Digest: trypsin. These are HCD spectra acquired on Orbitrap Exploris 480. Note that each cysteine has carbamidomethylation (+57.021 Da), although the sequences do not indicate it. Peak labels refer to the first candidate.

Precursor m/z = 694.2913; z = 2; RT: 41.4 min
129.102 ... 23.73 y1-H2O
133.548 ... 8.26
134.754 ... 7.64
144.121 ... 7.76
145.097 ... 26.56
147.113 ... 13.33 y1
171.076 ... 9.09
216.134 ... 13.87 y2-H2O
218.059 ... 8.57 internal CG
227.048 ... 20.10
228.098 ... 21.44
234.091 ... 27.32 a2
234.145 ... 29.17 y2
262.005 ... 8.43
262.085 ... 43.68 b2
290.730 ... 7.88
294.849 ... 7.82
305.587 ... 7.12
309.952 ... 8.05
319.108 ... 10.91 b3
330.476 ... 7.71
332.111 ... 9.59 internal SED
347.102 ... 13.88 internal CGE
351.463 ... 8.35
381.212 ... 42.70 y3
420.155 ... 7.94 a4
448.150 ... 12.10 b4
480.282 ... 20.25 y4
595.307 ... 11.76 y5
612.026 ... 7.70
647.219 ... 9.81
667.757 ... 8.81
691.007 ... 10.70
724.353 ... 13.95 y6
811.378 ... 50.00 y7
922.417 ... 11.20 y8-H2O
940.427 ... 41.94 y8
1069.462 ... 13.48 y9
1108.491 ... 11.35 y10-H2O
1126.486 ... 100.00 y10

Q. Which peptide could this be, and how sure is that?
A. TCGEESEDVFSK
Estimated confidence: near certain, 99%
Also possible: -